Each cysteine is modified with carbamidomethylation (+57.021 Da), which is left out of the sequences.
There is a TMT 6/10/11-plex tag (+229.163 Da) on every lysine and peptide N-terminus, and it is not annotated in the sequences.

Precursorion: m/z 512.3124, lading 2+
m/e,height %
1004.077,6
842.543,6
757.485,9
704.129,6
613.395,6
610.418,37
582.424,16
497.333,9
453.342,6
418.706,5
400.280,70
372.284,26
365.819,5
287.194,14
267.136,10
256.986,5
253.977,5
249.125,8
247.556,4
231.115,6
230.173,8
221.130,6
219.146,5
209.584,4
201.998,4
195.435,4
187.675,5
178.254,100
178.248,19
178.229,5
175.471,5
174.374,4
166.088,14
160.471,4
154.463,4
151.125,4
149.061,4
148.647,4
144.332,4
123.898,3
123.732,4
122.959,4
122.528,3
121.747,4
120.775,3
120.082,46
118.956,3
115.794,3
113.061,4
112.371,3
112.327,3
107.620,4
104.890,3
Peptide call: GIPIFTF
Conf.: very high
PTMs: only the fixed ones; Share of listed intensity explained: 48%; Source protein: Peptide chain release factor 3 (prfC, B8G1M0); Location: 133-139; Organism: Desulfitobacterium hafniense; Neutral mass: 1022.610 Da; Termini: one end was not made by the enzyme
Ion assignments: 166.09 (y1), 267.14 (y2), 287.19 (b1), 400.28 (b2), 497.33 (b3), 610.42 (b4), 757.49 (b5), 249.13 (y2-H2O), 372.28 (a2), 582.42 (a4), 120.08 (immonium F), 230.17 (cleaved tag)

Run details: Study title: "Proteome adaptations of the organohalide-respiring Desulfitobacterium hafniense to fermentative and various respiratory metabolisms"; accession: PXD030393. Taxon: Desulfitobacterium hafniense DCB-2. The sample: strain: DCB-2; material: cells; extract: OFF-Gel peptide fraction; fraction: 03. Protein cleavage by trypsin. Note that the data were acquired on Orbitrap Fusion Lumos with HCD fragmentation.